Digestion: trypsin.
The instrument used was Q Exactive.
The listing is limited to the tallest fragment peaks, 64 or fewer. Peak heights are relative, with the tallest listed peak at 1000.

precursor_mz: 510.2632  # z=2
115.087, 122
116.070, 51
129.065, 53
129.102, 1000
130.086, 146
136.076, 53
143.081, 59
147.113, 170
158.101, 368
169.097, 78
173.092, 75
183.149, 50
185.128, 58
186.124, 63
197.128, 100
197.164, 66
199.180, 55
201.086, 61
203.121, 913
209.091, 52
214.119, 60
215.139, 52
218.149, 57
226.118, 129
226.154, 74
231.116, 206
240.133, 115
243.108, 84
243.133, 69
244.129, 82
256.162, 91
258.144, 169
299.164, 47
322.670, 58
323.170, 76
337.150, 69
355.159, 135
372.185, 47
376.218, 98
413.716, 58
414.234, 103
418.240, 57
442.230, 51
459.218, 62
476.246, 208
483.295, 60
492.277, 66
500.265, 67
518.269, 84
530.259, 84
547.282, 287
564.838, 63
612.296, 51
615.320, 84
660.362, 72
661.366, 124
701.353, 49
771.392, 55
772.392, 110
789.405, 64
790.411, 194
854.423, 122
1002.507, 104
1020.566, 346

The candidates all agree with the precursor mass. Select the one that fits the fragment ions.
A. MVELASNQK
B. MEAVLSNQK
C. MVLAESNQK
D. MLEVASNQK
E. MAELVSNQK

Option A. The b and y ion matches total 6 for A, 2 for B, 4 for C, 3 for D and 2 for E.

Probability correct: 99%
Assignments: 129.102 = y1-H2O, 203.121 = a2, 547.282 = y5, 476.246 = y4, 231.116 = b2, 147.113 = y1, 258.144 = y2-NH3, 130.086 = y1-NH3, 530.259 = y5-NH3, 660.362 = y6, 789.405 = y7, 459.218 = y4-NH3, 771.392 = y7-H2O, 372.185 = y3-NH3